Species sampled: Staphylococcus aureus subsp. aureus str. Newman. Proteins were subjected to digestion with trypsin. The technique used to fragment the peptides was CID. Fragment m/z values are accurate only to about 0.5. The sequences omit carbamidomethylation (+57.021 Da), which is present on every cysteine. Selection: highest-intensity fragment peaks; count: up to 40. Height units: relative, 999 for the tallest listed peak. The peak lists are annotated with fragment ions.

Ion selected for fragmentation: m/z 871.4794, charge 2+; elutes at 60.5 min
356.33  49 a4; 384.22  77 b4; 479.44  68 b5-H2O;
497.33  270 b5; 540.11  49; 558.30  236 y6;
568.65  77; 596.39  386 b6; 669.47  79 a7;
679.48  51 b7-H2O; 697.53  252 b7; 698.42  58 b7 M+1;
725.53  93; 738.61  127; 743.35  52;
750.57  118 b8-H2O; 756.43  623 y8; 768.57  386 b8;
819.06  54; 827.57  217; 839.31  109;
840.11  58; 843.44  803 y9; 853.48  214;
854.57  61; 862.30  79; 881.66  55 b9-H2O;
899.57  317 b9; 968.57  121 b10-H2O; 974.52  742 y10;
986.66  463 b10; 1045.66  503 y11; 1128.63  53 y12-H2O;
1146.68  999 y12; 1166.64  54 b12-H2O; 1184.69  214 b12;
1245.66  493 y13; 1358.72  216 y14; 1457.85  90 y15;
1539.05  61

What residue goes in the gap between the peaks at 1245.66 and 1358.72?
The gap amounts to 113.06; the matching residue is leucine or isoleucine (L/I) at residue mass 113.08.

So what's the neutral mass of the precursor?
1740.944 Da. Working: subtract the proton mass 1.00728 from the m/z, then multiply by 2.

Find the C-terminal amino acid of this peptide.
Lysine, K.

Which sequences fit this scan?
GKVVLVTAMSPTPAGEGK, 0.99

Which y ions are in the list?
y6, y8, y9, y10, y11, y12, y13, y14 and y15.

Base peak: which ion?
The annotation at m/z 1146.68 is y12, which stands for the last 12 residues (TAMSPTPAGEGK), charge 1+.

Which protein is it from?
Formate--tetrahydrofolate ligase (fhs, A6QHR5), residues 54 to 71.

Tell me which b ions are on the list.
b4, b5, b6, b7, b8, b9, b10 and b12.